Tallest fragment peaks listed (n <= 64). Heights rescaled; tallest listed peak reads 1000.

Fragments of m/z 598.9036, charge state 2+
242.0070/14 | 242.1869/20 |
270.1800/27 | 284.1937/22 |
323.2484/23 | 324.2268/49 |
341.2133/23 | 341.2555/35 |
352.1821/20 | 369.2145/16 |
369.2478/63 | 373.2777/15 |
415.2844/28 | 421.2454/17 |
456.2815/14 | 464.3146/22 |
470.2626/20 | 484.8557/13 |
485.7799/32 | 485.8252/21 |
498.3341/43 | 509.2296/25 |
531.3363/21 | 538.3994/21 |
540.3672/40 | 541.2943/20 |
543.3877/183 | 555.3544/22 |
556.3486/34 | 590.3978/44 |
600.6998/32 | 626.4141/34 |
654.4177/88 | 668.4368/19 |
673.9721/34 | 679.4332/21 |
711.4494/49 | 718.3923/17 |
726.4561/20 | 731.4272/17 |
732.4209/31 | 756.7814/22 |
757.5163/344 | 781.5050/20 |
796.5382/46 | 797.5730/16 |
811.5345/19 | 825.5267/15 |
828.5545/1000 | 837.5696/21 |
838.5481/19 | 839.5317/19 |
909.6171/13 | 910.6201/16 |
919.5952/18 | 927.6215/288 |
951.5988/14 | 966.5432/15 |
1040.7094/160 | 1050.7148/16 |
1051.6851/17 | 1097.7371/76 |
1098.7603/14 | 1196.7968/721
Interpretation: VGLVAK(+86.04)GLLLK, very likely, 90%
Modifications: hydroxyisobutyrylation on K6; Formula: C57H105N13O14; Precursor error: +1.9 ppm; Backbone bonds with an ion: 8 of 10; Protein match: Interleukin enhancer-binding factor 3 (Ilf3, Q9Z1X4); Protein positions: 95-105; Species: Mus musculus
Annotated peaks: a3 242.1869, b3 270.1800, a4 341.2555, b4 369.2478, y3 373.2777, int. AK(+86.04)GL 456.2815, y8^2 464.3146, y5 543.3877, precursor-17^2 590.3978, b6 654.4177, b7 711.4494, y6 757.5163, y7-17 811.5345, y7 828.5545, b9-18 919.5952, y8 927.6215, y9 1040.7094, y10 1097.7371, precursor 1196.7968

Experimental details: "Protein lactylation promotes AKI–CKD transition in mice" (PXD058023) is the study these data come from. Material from Mus musculus was analysed. The sample: material: kidney. Digestion was done with trypsin. Note that the instrument was timsTOF Pro. The software merged each recognised isotope cluster into one peak at charge 1.